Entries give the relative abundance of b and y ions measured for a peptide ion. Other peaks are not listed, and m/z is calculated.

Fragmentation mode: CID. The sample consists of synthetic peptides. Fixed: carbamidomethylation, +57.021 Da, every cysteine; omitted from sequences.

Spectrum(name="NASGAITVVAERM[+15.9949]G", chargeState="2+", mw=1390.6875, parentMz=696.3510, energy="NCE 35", masses=np.array([1206.615, 1169.627, 1119.583, 1062.561, 1013.526, 991.524, 884.484, 878.440, 813.446, 777.392, 714.378, 678.324, 658.835, 639.330, 615.310, 603.811, 585.317, 579.255, 514.262, 508.218, 496.266, 401.178, 379.176, 223.075]), heights=np.array([90, 320, 150, 50, 110, 240, 150, 619, 210, 220, 120, 999, 440, 60, 90, 160, 150, 549, 170, 360, 60, 90, 150, 60]), label=["y12", "b12", "y11", "y10", "b11", "y9", "b10", "y8", "b9", "y7", "b8", "y6", "b13(2+)", "y13(2+)", "b7", "y12(2+)", "b12(2+)", "y5", "b6", "y4", "y9(2+)", "b5", "y3", "y2"])

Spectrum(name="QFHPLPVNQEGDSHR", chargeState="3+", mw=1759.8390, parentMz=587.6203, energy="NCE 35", masses=np.array([942.402, 933.494, 828.359, 819.451, 793.871, 743.363, 700.301, 681.826, 674.834, 626.307, 624.312, 623.330, 571.258, 569.765, 531.280, 521.239, 514.237, 510.246, 471.705, 467.251, 414.683, 413.193, 410.229, 399.210, 360.695, 350.654, 312.178, 286.133, 276.134, 257.622, 200.109, 175.119]), heights=np.array([58, 38, 77, 115, 38, 519, 269, 38, 922, 38, 38, 58, 768, 999, 96, 38, 77, 38, 173, 96, 77, 96, 58, 115, 38, 19, 58, 77, 38, 19, 19, 19]), label=["y8", "b8", "y7", "b7", "b14(2+)", "y13(2+)", "y6", "b12(2+)", "y12(2+)", "y11(2+)", "b11(2+)", "b5", "y5", "y10(2+)", "b9(2+)", "y9(2+)", "y4", "b4", "y8(2+)", "b8(2+)", "y7(2+)", "b3", "b7(2+)", "y3", "b6(2+)", "y6(2+)", "y2", "y5(2+)", "b2", "y4(2+)", "y3(2+)", "y1"])

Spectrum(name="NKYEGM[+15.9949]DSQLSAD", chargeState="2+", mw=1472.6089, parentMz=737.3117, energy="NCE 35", masses=np.array([1269.542, 1231.478, 1182.510, 1069.426, 1068.415, 941.367, 939.372, 882.351, 854.335, 680.290, 670.793, 635.274, 620.289, 592.273, 591.758, 535.251, 533.257, 471.187, 406.208, 405.198, 292.114, 243.145]), heights=np.array([164, 313, 999, 552, 179, 194, 477, 30, 194, 45, 924, 432, 134, 75, 298, 403, 104, 45, 104, 164, 179, 75]), label=["b11", "y11", "b10", "b9", "y10", "b8", "y9", "y8", "b7", "y12(2+)", "b12(2+)", "b11(2+)", "y6", "b5", "b10(2+)", "b4", "y5", "b8(2+)", "b3", "y4", "y3", "b2"])

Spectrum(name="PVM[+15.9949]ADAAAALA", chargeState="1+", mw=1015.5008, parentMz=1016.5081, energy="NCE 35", masses=np.array([927.460, 820.387, 814.376, 743.339, 673.352, 672.302, 601.265, 530.228, 415.201, 344.164]), heights=np.array([999, 10, 769, 270, 10, 120, 40, 110, 20, 20]), label=["b10", "y9", "b9", "b8", "y8", "b7", "b6", "b5", "b4", "b3"])

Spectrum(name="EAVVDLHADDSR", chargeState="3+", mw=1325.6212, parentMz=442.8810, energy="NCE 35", masses=np.array([563.778, 563.242, 533.246, 514.251, 464.710, 407.196, 382.701, 350.654, 282.125, 262.151]), heights=np.array([60, 30, 20, 330, 999, 150, 40, 20, 60, 30]), label=["y10(2+)", "y5", "b10(2+)", "b5", "y8(2+)", "y7(2+)", "b7(2+)", "y6(2+)", "y5(2+)", "y2"])

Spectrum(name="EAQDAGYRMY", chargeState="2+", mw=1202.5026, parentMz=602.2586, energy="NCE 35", masses=np.array([1022.436, 1003.430, 891.396, 875.372, 760.345, 735.294, 689.308, 632.286, 572.231, 515.210, 511.722, 502.219, 469.223, 446.201, 444.173, 438.189, 380.676, 329.146, 313.122, 182.081]), heights=np.array([80, 50, 80, 130, 100, 30, 420, 90, 20, 70, 150, 999, 270, 40, 30, 30, 20, 10, 80, 70]), label=["b9", "y8", "b8", "y7", "y6", "b7", "y5", "y4", "b6", "b5", "b9(2+)", "y8(2+)", "y3", "b8(2+)", "b4", "y7(2+)", "y6(2+)", "b3", "y2", "y1"])

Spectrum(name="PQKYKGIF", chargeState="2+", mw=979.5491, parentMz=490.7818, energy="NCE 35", masses=np.array([883.504, 815.477, 755.445, 702.393, 645.372, 627.350, 517.277, 464.287, 442.255, 408.242, 378.226, 354.214, 351.700, 336.192, 323.190, 279.170, 259.142, 226.119, 166.086]), heights=np.array([80, 160, 619, 40, 100, 210, 80, 110, 130, 999, 40, 60, 20, 10, 80, 30, 10, 210, 120]), label=["y7", "b7", "y6", "b6", "b5", "y5", "b4", "y4", "y7(2+)", "b7(2+)", "y6(2+)", "b3", "b6(2+)", "y3", "b5(2+)", "y2", "b4(2+)", "b2", "y1"])

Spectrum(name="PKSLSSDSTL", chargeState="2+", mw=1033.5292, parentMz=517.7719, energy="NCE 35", masses=np.array([937.484, 903.442, 809.389, 802.394, 722.357, 715.362, 609.273, 600.335, 513.303, 469.245, 452.225, 435.209, 426.271, 401.701, 358.185, 320.182, 313.187, 257.155, 233.150, 226.155]), heights=np.array([83, 833, 250, 791, 83, 895, 541, 354, 42, 42, 999, 146, 895, 62, 229, 208, 125, 21, 520, 416]), label=["y9", "b9", "y8", "b8", "y7", "b7", "y6", "b6", "b5", "y9(2+)", "b9(2+)", "y4", "b4", "b8(2+)", "b7(2+)", "y3", "b3", "b5(2+)", "y2", "b2"])

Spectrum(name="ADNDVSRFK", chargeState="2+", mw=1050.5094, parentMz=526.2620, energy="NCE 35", masses=np.array([905.411, 865.453, 758.343, 751.410, 636.383, 602.242, 537.314, 515.210, 490.743, 453.209, 450.282, 433.230, 416.141, 376.208, 318.695, 301.114, 294.181, 187.071]), heights=np.array([70, 40, 60, 70, 240, 20, 210, 100, 120, 20, 60, 999, 130, 20, 30, 10, 40, 20]), label=["b8", "y7", "b7", "y6", "y5", "b6", "y4", "b5", "y8(2+)", "b8(2+)", "y3", "y7(2+)", "b4", "y6(2+)", "y5(2+)", "b3", "y2", "b2"])

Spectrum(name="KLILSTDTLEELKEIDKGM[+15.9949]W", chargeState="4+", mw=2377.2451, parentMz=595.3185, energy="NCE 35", masses=np.array([1014.067, 985.593, 955.956, 912.440, 894.403, 872.509, 863.995, 861.916, 807.453, 804.403, 771.461, 765.360, 753.879, 750.724, 742.932, 725.392, 713.029, 697.337, 678.885, 675.335, 657.373, 656.434, 652.276, 632.816, 622.343, 614.675, 608.629, 576.333, 574.947, 568.294, 557.821, 555.386, 538.638, 537.249, 536.604, 511.752, 502.922, 495.624, 493.300, 468.354, 465.227, 447.705, 436.758, 422.213, 409.154, 383.184, 355.270, 352.133, 326.642, 205.097]), heights=np.array([50, 100, 33, 33, 33, 150, 17, 150, 466, 200, 83, 50, 266, 50, 50, 483, 67, 999, 33, 17, 33, 50, 250, 250, 33, 33, 50, 117, 216, 166, 150, 83, 50, 117, 67, 67, 100, 33, 133, 100, 50, 17, 133, 17, 17, 33, 67, 17, 17, 117]), label=["b18(2+)", "b9", "y16(2+)", "y15(2+)", "y7", "b8", "b15(2+)", "y14(2+)", "b14(2+)", "y13(2+)", "b7", "y6", "y12(2+)", "y19(3+)", "b13(2+)", "b19(3+)", "y18(3+)", "y11(2+)", "b12(2+)", "y17(3+)", "b17(3+)", "b6", "y5", "y10(2+)", "b11(2+)", "b16(3+)", "y15(3+)", "b15(3+)", "y14(3+)", "y9(2+)", "b10(2+)", "b5", "b14(3+)", "y4", "y13(3+)", "y8(2+)", "y12(3+)", "b13(3+)", "b9(2+)", "b4", "y11(3+)", "y7(2+)", "b8(2+)", "y10(3+)", "y3", "y6(2+)", "b3", "y2", "y5(2+)", "y1"])

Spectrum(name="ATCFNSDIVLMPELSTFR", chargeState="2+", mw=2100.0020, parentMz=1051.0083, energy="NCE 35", masses=np.array([1621.825, 1591.750, 1507.782, 1420.750, 1305.724, 1252.570, 1192.639, 1121.530, 1093.571, 1008.445, 980.487, 909.377, 849.446, 796.293, 623.351, 510.267]), heights=np.array([20, 20, 20, 20, 30, 370, 160, 180, 280, 110, 430, 70, 999, 20, 30, 30]), label=["y14", "b14", "y13", "y12", "y11", "b11", "y10", "b10", "y9", "b9", "y8", "b8", "y7", "b7", "y5", "y4"])

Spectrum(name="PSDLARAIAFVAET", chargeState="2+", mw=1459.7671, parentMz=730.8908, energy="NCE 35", masses=np.array([1276.690, 1212.674, 1161.663, 1141.636, 1048.579, 1042.568, 977.541, 895.500, 824.462, 821.440, 750.403, 711.378, 682.364, 671.362, 640.341, 638.848, 637.319, 606.840, 571.322, 566.282, 521.788, 489.274, 484.240, 448.253, 419.214, 413.203, 320.145, 300.119, 249.108]), heights=np.array([10, 190, 20, 519, 20, 440, 30, 340, 390, 10, 10, 100, 30, 999, 70, 10, 120, 300, 250, 120, 150, 10, 30, 40, 80, 20, 60, 50, 30]), label=["y12", "b12", "y11", "b11", "y10", "b10", "y9", "b9", "b8", "y8", "y7", "b7", "y13(2+)", "b13(2+)", "b6", "y12(2+)", "y6", "b12(2+)", "b11(2+)", "y5", "b10(2+)", "y9(2+)", "b5", "b9(2+)", "y4", "b4", "y3", "b3", "y2"])